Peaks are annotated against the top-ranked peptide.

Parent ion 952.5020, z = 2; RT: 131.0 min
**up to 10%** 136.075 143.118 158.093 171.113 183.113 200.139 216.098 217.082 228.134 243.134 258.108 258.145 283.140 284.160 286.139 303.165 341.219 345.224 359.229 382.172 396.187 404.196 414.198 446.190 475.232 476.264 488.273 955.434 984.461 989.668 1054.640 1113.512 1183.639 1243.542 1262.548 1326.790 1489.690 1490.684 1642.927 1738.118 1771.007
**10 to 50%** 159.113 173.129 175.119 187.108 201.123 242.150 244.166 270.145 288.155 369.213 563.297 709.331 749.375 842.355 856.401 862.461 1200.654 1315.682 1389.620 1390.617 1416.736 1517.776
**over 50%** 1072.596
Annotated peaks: {"175.119": "y1", "345.224": "y3", "476.264": "y4", "563.297": "y5", "749.375": "y6", "862.461": "y7", "1072.596": "y9", "1200.654": "y10", "1315.682": "y11", "1416.736": "y12", "1517.776": "y13", "187.108": "b2", "288.155": "b3", "488.273": "b5", "158.093": "y1-17", "1183.639": "y10-17", "270.145": "b3-18", "369.213": "b4-18", "159.113": "a2", "143.118": "int(GI-28)", "171.113": "int(GI)", "173.129": "int(VT-28)", "183.113": "int(VT-18)", "201.123": "int(VT)", "217.082": "int(TD)", "446.190": "int(TTDQ)"}
Best match: SVTVTTDQPLLWSMGIR, 0.99
Modifications: none | Chemical formula: C84H138N22O26S | Theoretical neutral mass: 1902.9873 Da | Matched intensity: 62% | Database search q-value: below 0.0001 | Taxon: Dicentrarchus labrax

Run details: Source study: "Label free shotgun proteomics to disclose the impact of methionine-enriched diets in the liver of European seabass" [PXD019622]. The sample under study is from Dicentrarchus labrax. The proteins were cleaved with trypsin. Tandem mass spectra were obtained on Q Exactive.